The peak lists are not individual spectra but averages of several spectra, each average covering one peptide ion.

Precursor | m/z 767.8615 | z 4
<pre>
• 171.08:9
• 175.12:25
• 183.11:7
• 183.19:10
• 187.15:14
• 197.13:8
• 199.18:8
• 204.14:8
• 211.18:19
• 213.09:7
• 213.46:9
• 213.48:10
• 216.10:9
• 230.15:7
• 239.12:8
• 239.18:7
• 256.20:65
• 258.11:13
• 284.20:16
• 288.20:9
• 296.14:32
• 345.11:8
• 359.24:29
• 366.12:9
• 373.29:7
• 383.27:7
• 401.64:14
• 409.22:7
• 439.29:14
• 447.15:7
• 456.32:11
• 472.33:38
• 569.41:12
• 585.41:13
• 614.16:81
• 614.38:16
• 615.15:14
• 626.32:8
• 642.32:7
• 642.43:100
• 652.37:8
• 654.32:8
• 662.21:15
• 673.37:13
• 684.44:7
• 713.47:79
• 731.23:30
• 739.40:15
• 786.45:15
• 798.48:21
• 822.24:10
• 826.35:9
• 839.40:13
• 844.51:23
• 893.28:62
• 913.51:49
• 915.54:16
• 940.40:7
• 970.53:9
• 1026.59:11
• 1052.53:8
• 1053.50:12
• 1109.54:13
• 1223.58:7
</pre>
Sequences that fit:
  FMHLDKDGAIRMDC(+57.02)SSEC(+57.02)AMAGLLALR - 0.90
Chemical formula: C127H210N38O40S5; Backbone bonds with an ion: 9 of 26; From protein: Phosphoglucomutase (pgm, P36938); Location: 268-294; Species: Escherichia coli; Stretches of unproven order: F1-C18
Annotated peaks:
mz,ion
175.12,y1
284.20,internal-GLL
288.20,y2
359.24,y3
472.33,y4
585.41,y5
642.43,y6
713.47,y7
844.51,y8
915.54,y9

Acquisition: The sample was prepared from Escherichia coli. Note that fragmentation was by HCD.